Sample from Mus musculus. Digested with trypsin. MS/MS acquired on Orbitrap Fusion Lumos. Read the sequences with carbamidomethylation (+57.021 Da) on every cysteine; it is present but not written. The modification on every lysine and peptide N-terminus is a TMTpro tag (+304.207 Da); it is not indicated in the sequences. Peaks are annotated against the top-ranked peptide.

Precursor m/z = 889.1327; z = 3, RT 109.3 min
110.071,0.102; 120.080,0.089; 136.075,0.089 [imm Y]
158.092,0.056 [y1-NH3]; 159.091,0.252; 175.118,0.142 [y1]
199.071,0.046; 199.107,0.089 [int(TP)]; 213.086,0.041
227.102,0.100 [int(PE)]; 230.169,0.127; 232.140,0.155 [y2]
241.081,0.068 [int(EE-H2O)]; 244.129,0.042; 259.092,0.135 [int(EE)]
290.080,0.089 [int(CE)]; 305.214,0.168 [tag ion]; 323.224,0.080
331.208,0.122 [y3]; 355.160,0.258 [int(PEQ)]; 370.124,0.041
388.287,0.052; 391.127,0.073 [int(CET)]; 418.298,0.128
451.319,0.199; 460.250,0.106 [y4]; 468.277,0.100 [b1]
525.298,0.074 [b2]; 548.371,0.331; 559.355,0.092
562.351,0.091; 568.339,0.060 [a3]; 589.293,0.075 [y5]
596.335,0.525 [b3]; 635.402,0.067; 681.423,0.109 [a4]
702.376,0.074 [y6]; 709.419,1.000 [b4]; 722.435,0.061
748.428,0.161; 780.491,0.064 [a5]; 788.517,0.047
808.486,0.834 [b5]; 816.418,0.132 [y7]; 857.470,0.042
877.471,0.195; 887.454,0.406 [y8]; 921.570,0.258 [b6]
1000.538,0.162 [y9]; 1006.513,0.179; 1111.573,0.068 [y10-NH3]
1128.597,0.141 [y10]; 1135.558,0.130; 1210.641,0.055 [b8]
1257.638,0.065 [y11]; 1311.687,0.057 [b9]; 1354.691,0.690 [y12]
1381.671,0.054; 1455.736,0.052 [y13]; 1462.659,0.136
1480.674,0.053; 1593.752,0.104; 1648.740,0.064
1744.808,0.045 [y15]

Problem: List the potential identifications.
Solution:
  YGALVICETPEQIANLEEVGR - 99%

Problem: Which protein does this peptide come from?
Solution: Elongation factor Ts, mitochondrial (Tsfm, Q9CZR8), residues 233 to 253.

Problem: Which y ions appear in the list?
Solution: y1, y2, y3, y4, y5, y6, y7, y8, y9, y10, y11, y12, y13 and y15.

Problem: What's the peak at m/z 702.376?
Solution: Identity of m/z 702.376: y6 - the last 6 residues (LEEVGR), charge 1+.

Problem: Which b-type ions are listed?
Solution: b1, b2, b3, b4, b5, b6, b8 and b9.